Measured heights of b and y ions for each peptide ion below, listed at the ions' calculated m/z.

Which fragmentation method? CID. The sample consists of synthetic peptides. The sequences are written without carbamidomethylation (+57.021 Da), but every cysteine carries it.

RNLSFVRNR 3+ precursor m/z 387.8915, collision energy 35
(136.079) 1 b2++
(145.085) 1 y2++
(175.119) 23 y1+
(223.135) 2 y3++
(236.137) 5 b4++
(271.151) 17 b2+
(272.669) 7 y4++
(289.162) 18 y2+
(309.672) 1 b5++
(346.204) 6 y5++
(359.206) 2 b6++
(384.235) 2 b3+
(437.256) 26 b7++
(446.262) 38 y7++
(471.267) 39 b4+
(494.278) 79 b8++
(503.283) 100 y8++
(544.331) 6 y4+
(618.336) 34 b5+
(691.400) 1 y5+
(717.404) 6 b6+
(778.432) 1 y6+
(873.505) 1 b7+
(891.516) 1 y7+

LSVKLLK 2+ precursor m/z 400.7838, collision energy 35
(147.113) 21 y1+
(201.123) 32 b2+
(251.192) 3 y4++
(260.197) 11 y2+
(271.189) 2 b5++
(300.726) 17 y5++
(327.731) 2 b6++
(344.242) 98 y6++
(373.281) 21 y3+
(428.287) 6 b4+
(501.376) 35 y4+
(541.371) 18 b5+
(600.444) 100 y5+
(654.455) 54 b6+
(687.476) 71 y6+

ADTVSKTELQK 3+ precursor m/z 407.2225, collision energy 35
(138.089) 1 y2++
(147.113) 1 y1+
(187.071) 27 b2+
(194.631) 1 y3++
(259.153) 1 y4++
(275.171) 1 y2+
(288.119) 8 b3+
(301.661) 2 b6++
(309.676) 5 y5++
(352.185) 3 b7++
(373.724) 4 y6++
(387.187) 5 b4+
(388.255) 11 y3+
(417.240) 77 y7++
(466.774) 34 y8++
(473.248) 1 b9++
(474.219) 2 b5+
(517.298) 100 y4+
(537.277) 5 b10++
(574.812) 22 y10++
(602.314) 1 b6+
(618.346) 5 y5+
(832.405) 1 b8+
(833.473) 1 y7+
(932.541) 1 y8+

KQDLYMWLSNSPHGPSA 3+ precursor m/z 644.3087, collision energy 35
(243.140) 2 b4++
(257.161) 2 b2+
(274.140) 5 y3+
(283.140) 2 y6++
(326.656) 15 y7++
(331.161) 4 y4+
(372.188) 3 b3+
(383.678) 5 y8++
(390.191) 1 b6++
(427.194) 21 y9++
(468.220) 14 y5+
(483.231) 26 b7++
(483.736) 35 y10++
(485.272) 17 b4+
(539.773) 100 b8++
(565.273) 66 y6+
(576.775) 29 y11++
(583.289) 36 b9++
(648.335) 8 b5+
(652.305) 18 y7+
(683.827) 50 b11++
(723.827) 13 y13++
(732.353) 7 b12++
(766.348) 39 y8+
(779.376) 43 b6+
(780.369) 16 y14++
(829.393) 14 b14++
(853.380) 82 y9+
(877.920) 4 b15++
(901.912) 32 y16++
(921.436) 32 b16++
(965.455) 50 b7+
(966.464) 34 y10+
(1078.539) 22 b8+
(1152.543) 2 y11+
(1165.571) 3 b9+
(1279.614) 4 b10+
(1283.584) 1 y12+

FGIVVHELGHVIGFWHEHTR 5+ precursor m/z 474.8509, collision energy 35
(175.119) 1 y1+
(205.097) 7 b2+
(207.116) 1 y3++
(227.114) 2 y5+++
(271.638) 1 y4++
(276.167) 2 y2+
(289.140) 1 y6+++
(318.181) 3 b3+
(327.192) 2 b6++
(338.163) 1 y7+++
(340.167) 3 y5++
(357.170) 1 y8+++
(363.866) 6 b10+++
(394.865) 2 y9+++
(396.889) 8 b11+++
(413.226) 5 y3+
(417.250) 2 b4+
(427.888) 5 y10+++
(433.207) 4 y6++
(434.584) 6 b12+++
(448.255) 1 b8++
(453.591) 4 b13+++
(492.581) 5 y12+++
(502.614) 1 b14+++
(516.318) 1 b5+
(530.276) 4 y13+++
(535.252) 35 y8++
(542.268) 100 y4+
(545.296) 21 b10++
(564.640) 2 b15+++
(573.290) 10 y14+++
(591.794) 29 y9++
(594.830) 9 b11++
(610.326) 2 b16+++
(618.976) 21 y15+++
(641.328) 6 y10++
(651.999) 29 y16+++
(653.341) 3 b17+++
(653.377) 3 b6+
(679.327) 1 y5+
(685.022) 20 y17+++
(699.027) 1 b18+++
(709.857) 1 y11++
(722.717) 1 y18+++
(738.368) 2 y12++
(741.724) 1 y19+++
(753.417) 1 b14++
(782.420) 1 b7+
(846.456) 1 b15++
(859.432) 2 y14++
(865.406) 1 y6+
(952.525) 1 b9+
(1048.037) 1 b18++
(1069.496) 1 y8+
(1089.584) 1 b10+
(1112.082) 1 y19++
(1182.580) 1 y9+
(1188.652) 1 b11+

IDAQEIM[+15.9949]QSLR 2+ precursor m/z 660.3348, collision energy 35
(229.118) 13 b2+
(288.203) 13 y2+
(300.155) 9 b3+
(325.668) 1 y5++
(375.235) 31 y3+
(382.210) 2 y6++
(428.214) 14 b4+
(446.731) 1 y7++
(503.294) 41 y4+
(510.761) 21 y8++
(546.279) 80 y9++
(557.257) 36 b5+
(603.793) 10 y10++
(650.329) 93 y5+
(670.341) 13 b6+
(763.413) 90 y6+
(817.376) 15 b7+
(892.456) 100 y7+
(945.435) 15 b8+
(1020.514) 19 y8+
(1032.467) 8 b9+
(1091.551) 13 y9+
(1145.551) 10 b10+
(1206.578) 6 y10+

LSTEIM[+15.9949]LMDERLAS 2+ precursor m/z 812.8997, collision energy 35
(290.171) 1 y3+
(302.171) 1 b3+
(411.195) 1 y7++
(431.214) 6 b4+
(446.272) 12 y4+
(541.254) 2 y9++
(544.298) 6 b5+
(575.315) 23 y5+
(597.797) 2 y10++
(662.318) 5 y11++
(668.318) 65 b11++
(690.342) 38 y6+
(691.333) 19 b6+
(712.842) 5 y12++
(724.860) 57 b12++
(756.358) 7 y13++
(760.378) 100 b13++
(804.417) 5 b7+
(821.382) 18 y7+
(934.466) 21 y8+
(935.458) 19 b8+
(1050.485) 11 b9+
(1081.502) 34 y9+
(1179.527) 7 b10+
(1194.586) 13 y10+
(1323.628) 3 y11+
(1335.628) 12 b11+
(1424.676) 2 y12+
(1448.712) 3 b12+
(1511.708) 1 y13+
(1519.750) 1 b13+

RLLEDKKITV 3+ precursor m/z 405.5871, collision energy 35
(118.086) 2 y1+
(192.142) 1 b3++
(219.134) 8 y2+
(230.660) 1 y4++
(256.663) 2 b4++
(270.192) 5 b2+
(294.708) 28 y5++
(314.177) 1 b5++
(332.218) 1 y3+
(352.221) 100 y6++
(378.224) 2 b6++
(383.277) 22 b3+
(416.742) 1 y7++
(442.272) 9 b7++
(460.313) 6 y4+
(473.284) 1 y8++
(498.814) 25 b8++
(512.319) 53 b4+
(529.826) 1 y9++
(549.338) 36 b9++
(588.408) 2 y5+
(627.346) 23 b5+
(703.435) 2 y6+
(755.441) 2 b6+
(832.477) 1 y7+
(883.536) 1 b7+
(945.562) 1 y8+
(1058.646) 1 y9+

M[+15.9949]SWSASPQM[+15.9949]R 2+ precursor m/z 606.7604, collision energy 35
(175.119) 1 y1+
(235.075) 9 b2+
(322.154) 3 y2+
(353.171) 1 y6++
(421.154) 52 b3+
(450.213) 3 y3+
(508.186) 18 b4+
(533.243) 5 y9++
(547.266) 90 y4+
(579.223) 19 b5+
(634.298) 100 y5+
(666.255) 18 b6+
(705.335) 44 y6+
(763.308) 1 b7+
(792.367) 84 y7+
(891.367) 2 b8+
(978.446) 22 y8+
(1038.402) 4 b9+
(1065.478) 3 y9+